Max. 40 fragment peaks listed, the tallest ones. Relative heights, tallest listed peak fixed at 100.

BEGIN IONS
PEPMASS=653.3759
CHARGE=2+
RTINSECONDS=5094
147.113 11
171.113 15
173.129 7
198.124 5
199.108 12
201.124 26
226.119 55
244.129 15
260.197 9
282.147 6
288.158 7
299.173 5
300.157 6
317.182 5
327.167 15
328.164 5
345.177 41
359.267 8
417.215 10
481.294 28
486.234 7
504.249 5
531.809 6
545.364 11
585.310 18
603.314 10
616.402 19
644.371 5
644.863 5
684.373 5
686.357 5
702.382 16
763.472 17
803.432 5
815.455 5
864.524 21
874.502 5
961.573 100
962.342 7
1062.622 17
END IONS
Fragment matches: [(147.113, "y1+"), (260.197, "y2+"), (359.267, "y3+"), (545.364, "y5+"), (616.402, "y6+"), (763.472, "y7+"), (864.524, "y8+"), (961.573, "y9+"), (481.294, "y9++"), (1062.622, "y10+"), (531.809, "y10++"), (244.129, "b3+"), (345.177, "b4+"), (226.119, "b3-H2O+"), (327.167, "b4-H2O+"), (317.182, "a4+"), (644.371, "precursor-H2O++"), (644.863, "precursor-NH3++"), (171.113, "internal TP-CO"), (173.129, "internal VT-CO"), (199.108, "internal TP"), (201.124, "internal VT"), (282.147, "internal TPT-H2O"), (288.158, "internal SVT"), (300.157, "internal TPT"), (417.215, "internal PTFA"), (504.249, "internal PTFAS"), (603.314, "internal PTFASV")]
Peptide call: GSVTPTFASVVLK - 99%
Calculated monoisotopic mass: 1304.7340 Da
Error: +2.5 ppm
Share of listed intensity explained: 85%
Source protein: Glucose-6-phosphate 1-dehydrogenase (RvY_05082-1, A0A1D1UTU6)
Species: Ramazzottius varieornatus
Neutral mass: 1304.737 Da

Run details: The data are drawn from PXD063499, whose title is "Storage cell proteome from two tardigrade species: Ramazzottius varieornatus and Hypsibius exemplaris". Species in the dataset: Ramazzottius varieornatus and Hypsibius exemplaris. Sample conditions: material: storage cells; treatment: starved 48 h. Cleavage enzyme: trypsin. Spectra from Orbitrap Exploris 480, fragmentation method HCD.